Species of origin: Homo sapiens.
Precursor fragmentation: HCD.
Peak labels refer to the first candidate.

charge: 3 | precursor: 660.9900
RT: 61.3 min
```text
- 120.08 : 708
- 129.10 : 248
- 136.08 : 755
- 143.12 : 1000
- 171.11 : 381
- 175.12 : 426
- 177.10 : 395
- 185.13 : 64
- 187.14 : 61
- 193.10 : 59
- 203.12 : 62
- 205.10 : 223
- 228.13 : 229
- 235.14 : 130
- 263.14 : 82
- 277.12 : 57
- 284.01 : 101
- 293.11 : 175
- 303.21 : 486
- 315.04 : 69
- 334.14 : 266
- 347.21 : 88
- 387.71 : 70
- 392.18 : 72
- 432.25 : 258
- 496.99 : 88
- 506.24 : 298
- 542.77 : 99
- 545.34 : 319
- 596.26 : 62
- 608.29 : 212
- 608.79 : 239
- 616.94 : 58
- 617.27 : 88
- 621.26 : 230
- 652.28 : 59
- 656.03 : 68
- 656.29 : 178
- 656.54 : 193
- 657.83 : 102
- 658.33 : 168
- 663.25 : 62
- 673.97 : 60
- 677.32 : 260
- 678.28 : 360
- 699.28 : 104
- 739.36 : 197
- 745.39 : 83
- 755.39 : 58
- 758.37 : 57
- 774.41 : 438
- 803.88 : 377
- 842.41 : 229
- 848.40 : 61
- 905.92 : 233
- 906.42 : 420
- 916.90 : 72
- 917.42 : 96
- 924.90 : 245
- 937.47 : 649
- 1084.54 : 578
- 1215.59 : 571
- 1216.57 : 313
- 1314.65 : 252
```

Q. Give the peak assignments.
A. y1 +R at 175.12; y2 +K at 303.21; y3 +E at 432.25; y4 +I at 545.34; y6 +ND at 774.41; y6^2+ at 387.71; y7 +Y at 937.47; y8 +F at 1084.54; y8^2+ at 542.77; y9 +M at 1215.59; y9^2+ at 608.29; y10 +V at 1314.65; y10^2+ at 657.83; y11^2+ +Y at 739.36; y12^2+ +E at 803.88; y14^2+ +GF at 905.92; b2 +GL at 171.11; b3 +G at 228.13; a2 at 143.12; internal-GF-28 at 177.10; internal-GF at 205.10; internal-YV-28 at 235.14; internal-YV at 263.14; internal-FE at 277.12; internal-EY at 293.11; internal-GFE at 334.14; internal-EYV at 392.18; F immonium at 120.08; Y immonium at 136.08; y9^2+ 13C at 608.79; y14^2+ 13C at 906.42

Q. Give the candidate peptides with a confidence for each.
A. {"GLGFEYVMFYNDIEKR": "99%"}

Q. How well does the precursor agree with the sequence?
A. Calc. m/z 660.9890, error +1.5 ppm.

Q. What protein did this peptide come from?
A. Acyl-coenzyme A thioesterase THEM4 (THEM4, Q5T1C6), residues 118 to 133.

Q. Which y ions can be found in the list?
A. y1, y2, y3, y4, y6, y7, y8, y9, y10, y11, y12 and y14.